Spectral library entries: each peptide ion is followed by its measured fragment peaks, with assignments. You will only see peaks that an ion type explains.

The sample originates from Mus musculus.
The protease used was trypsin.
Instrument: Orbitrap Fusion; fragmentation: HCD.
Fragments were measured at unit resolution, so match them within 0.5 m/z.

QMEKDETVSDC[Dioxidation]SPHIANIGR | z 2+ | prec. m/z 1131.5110
<peaks>
(499.2) 2 <b4-H2O>
(530.3) 4 <y5>
(531.2) 2 <y5 iso1>
(643.4) 2 <y6>
(744.4) 4 <b6-NH3>
(877.5) 6 <y8>
(937.6) 3 <y17++>
(947.4) 4 <y9-NH3>
(964.5) 100 <y9>
(965.5) 25 <y9 iso1>
(1048.4) 8 <b9>
(1122.3) 9 <precursor-H2O++>
(1280.6) 5 <b11-H2O>
(1281.5) 13 <b11-NH3>
(1282.4) 5 <b11-NH3 iso1>
(1298.5) 13 <b11>
(1299.6) 5 <b11 iso1>
</peaks>
Chance of being right: 90%